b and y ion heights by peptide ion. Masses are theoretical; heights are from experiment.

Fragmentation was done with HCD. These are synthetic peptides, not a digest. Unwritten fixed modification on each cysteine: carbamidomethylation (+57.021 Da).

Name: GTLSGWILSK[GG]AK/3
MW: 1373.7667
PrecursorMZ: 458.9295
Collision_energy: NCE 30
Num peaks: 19
147.113 5 y1+
159.076 16 b2+
218.150 11 y2+
274.164 2 y4++
330.706 6 y5++
359.193 2 b4+
387.248 1 y6++
460.288 18 y3+
480.287 3 y7++
547.320 100 y4+
552.314 3 y9++
602.293 6 b6+
608.856 1 y10++
660.404 90 y5+
715.377 4 b7+
773.488 29 y6+
959.567 2 y7+
1016.589 5 y8+
1103.621 3 y9+

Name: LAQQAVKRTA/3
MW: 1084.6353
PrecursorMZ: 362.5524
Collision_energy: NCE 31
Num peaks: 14
185.128 10 b2+
191.103 2 y2+
238.153 1 y4++
287.687 4 y5++
323.206 6 y6++
347.204 19 y3+
387.235 16 y7++
441.246 1 b4+
451.264 25 y8++
475.299 43 y4+
486.783 100 y9++
574.367 32 y5+
645.404 63 y6+
773.463 62 y7+

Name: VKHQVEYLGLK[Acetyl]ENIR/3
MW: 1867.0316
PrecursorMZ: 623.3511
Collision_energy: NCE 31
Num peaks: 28
175.119 8 y1+
228.171 1 b2+
288.203 3 y2+
351.201 13 y5++
361.203 3 b6++
402.246 13 y3+
407.743 8 y6++
436.253 4 y7++
442.735 13 b7++
492.795 4 y8++
493.288 4 b4+
499.277 8 b8++
527.788 9 b9++
531.289 42 y4+
584.330 3 b10++
592.357 5 b5+
669.382 2 b11++
701.394 66 y5+
721.399 9 b6+
814.478 19 y6+
820.941 2 y13++
871.500 100 y7+
884.462 14 b7+
984.584 12 y8+
997.547 6 b8+
1054.568 11 b9+
1147.647 4 y9+
1167.652 5 b10+

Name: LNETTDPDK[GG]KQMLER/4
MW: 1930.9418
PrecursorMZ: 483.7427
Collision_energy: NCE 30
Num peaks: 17
175.119 9 y1+
228.134 13 b2+
304.162 7 y2+
357.177 8 b3+
402.723 4 y6++
417.246 12 y3+
420.224 45 y9+++
458.225 5 b4+
523.792 28 y7++
548.286 17 y4+
581.306 16 y8++
629.832 100 y9++
676.345 15 y5+
687.346 18 y10++
737.870 20 y11++
788.393 24 y12++
804.440 8 y6+

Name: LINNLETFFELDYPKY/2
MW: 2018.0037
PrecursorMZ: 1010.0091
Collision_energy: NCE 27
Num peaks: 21
182.081 2 y1+
227.175 37 b2+
310.176 18 y2+
341.218 18 b3+
407.229 100 y3+
455.261 29 b4+
568.345 25 b5+
570.292 51 y4+
685.319 28 y5+
697.388 7 b6+
798.403 29 y6+
896.925 3 y14++
927.446 31 y7+
1074.514 49 y8+
1092.572 3 b9+
1221.583 45 y9+
1322.630 81 y10+
1451.673 82 y11+
1564.757 28 y12+
1678.800 11 y13+
1792.843 12 y14+

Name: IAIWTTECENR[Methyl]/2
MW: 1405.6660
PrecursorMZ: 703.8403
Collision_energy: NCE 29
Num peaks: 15
185.128 35 b2+
189.135 6 y1+
298.213 21 b3+
303.178 7 y2+
432.220 2 y3+
484.292 5 b4+
555.238 19 y8++
592.251 16 y4+
611.780 8 y9++
721.293 19 y5+
822.341 50 y6+
923.389 100 y7+
1109.468 77 y8+
1222.552 16 y9+
1293.589 6 y10+

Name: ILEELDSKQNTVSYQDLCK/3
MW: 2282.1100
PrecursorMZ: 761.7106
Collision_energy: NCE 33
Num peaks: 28
147.113 17 y1+
227.175 78 b2+
307.143 72 y2+
356.218 18 b3+
420.228 38 y3+
485.261 17 b4+
535.254 38 y4+
598.345 5 b5+
663.313 24 y5+
713.372 6 b6+
742.364 7 y12++
785.880 8 y13++
800.404 4 b7+
826.376 37 y6+
843.394 7 y14++
899.936 8 y15++
913.408 100 y7+
964.457 7 y16++
1012.477 38 y8+
1028.978 18 y17++
1056.557 5 b9+
1085.520 4 y18++
1113.525 16 y9+
1170.600 3 b10+
1227.567 15 y10+
1355.626 7 y11+
1483.721 4 y12+
1570.753 4 y13+

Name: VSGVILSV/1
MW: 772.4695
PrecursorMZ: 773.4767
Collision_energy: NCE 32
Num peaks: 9
187.108 11 b2+
205.118 22 y2+
244.129 73 b3+
318.202 7 y3+
343.198 100 b4+
431.286 6 y4+
456.282 66 b5+
569.366 17 b6+
656.398 4 b7+

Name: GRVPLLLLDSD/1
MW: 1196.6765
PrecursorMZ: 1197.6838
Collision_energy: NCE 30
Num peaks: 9
214.130 7 b2+
313.198 6 b3+
523.335 4 b5+
636.419 4 b6+
749.503 4 b7+
862.587 4 b8+
885.493 5 y8+
977.614 100 b9+
1064.646 6 b10+

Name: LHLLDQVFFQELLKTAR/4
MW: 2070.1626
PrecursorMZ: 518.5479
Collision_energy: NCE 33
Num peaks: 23
175.119 10 y1+
246.156 5 y2+
251.150 31 b2+
296.676 5 b5++
347.204 17 y3+
351.237 2 y6++
360.706 6 b6++
364.234 36 b3+
415.758 7 y7++
475.299 25 y4+
477.318 12 b4+
479.788 27 y8++
553.322 82 y9++
588.383 28 y5+
592.345 32 b5+
626.856 100 y10++
676.390 14 y11++
701.467 31 y6+
720.404 63 b6+
819.472 17 b7+
830.509 45 y7+
958.568 26 y8+
1105.636 5 y9+

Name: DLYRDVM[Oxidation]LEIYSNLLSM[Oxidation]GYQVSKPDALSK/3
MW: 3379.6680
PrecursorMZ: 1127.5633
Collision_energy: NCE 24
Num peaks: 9
234.145 40 y2+
630.346 100 y6+
845.473 40 y8+
871.427 60 b14++
1151.540 20 b9+
1264.624 40 b10+
1292.684 20 y12+
1427.688 20 b11+
1526.752 40 y14+

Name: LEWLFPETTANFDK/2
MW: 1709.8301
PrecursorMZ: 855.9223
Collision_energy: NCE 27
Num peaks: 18
243.134 10 b2+
409.208 1 y3+
429.213 33 b3+
511.743 3 y9++
523.251 3 y4+
542.297 13 b4+
585.277 6 y10++
594.288 2 y5+
689.366 8 b5+
695.336 3 y6+
734.859 4 y12++
796.384 3 y7+
925.426 2 y8+
1016.509 2 b8+
1022.479 100 y9+
1169.547 43 y10+
1282.631 12 y11+
1468.711 4 y12+